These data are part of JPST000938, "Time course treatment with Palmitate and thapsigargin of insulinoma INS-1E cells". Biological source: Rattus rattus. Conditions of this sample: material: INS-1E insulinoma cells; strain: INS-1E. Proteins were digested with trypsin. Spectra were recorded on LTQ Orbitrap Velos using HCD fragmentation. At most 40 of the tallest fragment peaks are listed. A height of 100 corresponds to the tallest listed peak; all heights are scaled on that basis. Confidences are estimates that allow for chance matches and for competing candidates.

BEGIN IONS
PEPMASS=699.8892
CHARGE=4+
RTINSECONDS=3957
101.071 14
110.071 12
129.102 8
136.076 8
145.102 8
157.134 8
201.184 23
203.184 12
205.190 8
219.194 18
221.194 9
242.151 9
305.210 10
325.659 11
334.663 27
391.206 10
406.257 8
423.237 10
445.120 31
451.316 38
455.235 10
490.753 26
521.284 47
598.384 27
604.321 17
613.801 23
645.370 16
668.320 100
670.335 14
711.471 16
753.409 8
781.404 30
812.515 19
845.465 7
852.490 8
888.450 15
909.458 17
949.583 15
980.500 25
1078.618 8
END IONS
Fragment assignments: 101.071 imm Q; 110.071 imm H; 242.151 internal IQ; 305.210 tag ion; 406.257 b1; 451.316 y1; 521.284 b2; 598.384 y2; 604.321 b3-CH4SO; 668.320 b3; 711.471 y3; 753.409 a4; 781.404 b4; 812.515 y4; 845.465 b5-CH4SO; 852.490 y13^2+; 909.458 b5; 949.583 y5; 980.500 b6; 1078.618 y6
Best candidate: [iTRAQ8plex]-TDM[Oxidation]IQALGGVEGILEHTLFK[iTRAQ8plex]
Probability correct: 0.99
Mods: an iTRAQ 8-plex tag on the N-terminus, oxidation on M3 and an iTRAQ 8-plex tag on K20 | Precursor mass error: -2.7 ppm | Protein match: Pre-mRNA-processing-splicing factor 8 (Prpf8, G3V6H2) | Protein positions: 1472-1491